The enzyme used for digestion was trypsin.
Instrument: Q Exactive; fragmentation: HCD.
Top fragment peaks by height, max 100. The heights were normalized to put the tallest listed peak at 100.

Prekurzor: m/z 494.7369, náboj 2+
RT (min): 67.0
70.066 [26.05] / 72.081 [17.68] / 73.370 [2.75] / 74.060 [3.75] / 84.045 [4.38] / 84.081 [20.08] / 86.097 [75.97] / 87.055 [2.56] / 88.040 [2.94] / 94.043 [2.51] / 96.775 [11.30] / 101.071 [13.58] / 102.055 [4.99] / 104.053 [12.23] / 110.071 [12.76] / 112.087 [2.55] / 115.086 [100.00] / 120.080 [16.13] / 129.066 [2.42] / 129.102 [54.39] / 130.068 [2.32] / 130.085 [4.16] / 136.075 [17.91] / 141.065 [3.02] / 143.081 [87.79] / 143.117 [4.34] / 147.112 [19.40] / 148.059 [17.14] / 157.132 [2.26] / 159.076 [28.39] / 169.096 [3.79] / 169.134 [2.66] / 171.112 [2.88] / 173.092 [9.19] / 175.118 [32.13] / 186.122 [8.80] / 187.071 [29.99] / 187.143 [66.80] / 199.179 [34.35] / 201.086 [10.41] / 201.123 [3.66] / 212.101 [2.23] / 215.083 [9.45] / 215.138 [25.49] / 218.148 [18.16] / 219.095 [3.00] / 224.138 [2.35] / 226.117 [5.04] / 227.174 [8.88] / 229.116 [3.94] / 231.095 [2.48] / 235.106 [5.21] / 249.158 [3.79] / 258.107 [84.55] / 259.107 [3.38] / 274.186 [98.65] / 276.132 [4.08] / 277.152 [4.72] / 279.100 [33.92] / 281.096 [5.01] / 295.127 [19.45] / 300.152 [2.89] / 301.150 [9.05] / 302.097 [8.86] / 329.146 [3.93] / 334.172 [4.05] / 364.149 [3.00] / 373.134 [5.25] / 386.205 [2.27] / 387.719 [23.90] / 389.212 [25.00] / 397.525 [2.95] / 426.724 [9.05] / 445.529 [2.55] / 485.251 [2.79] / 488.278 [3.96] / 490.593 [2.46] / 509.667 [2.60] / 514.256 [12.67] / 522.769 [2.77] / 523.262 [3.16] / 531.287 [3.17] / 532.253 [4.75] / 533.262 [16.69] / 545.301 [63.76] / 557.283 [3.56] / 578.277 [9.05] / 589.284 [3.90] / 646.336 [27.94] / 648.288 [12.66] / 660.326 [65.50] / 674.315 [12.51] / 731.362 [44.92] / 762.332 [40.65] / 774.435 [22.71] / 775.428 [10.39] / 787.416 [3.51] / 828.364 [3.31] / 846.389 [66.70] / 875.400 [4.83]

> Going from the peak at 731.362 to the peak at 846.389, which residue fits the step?
A gap of 115.027 fits aspartate (D), residue mass 115.027.

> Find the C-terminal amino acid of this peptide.
It is arginine (R).

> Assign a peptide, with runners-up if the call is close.
- AADAN(deam)GVDVR	very high

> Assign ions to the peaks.
175.118 = y1 +R | 274.186 = y2 +V | 389.212 = y3 +D | 488.278 = y4 +V | 545.301 = y5 +G | 660.326 = y6 +N(deam) | 731.362 = y7 +A | 846.389 = y8 +D | 143.081 = b2 +AA | 258.107 = b3 +D | 329.146 = b4 +A | 115.086 = a2 | 301.150 = a4 | 159.076 = int. AD-CO | 187.071 = int. AD | 302.097 = int. DAN(deam) | 373.134 = int. ADAN(deam) | 72.081 = imm(V) | 88.040 = imm(D) | 112.087 = imm(R-NH3)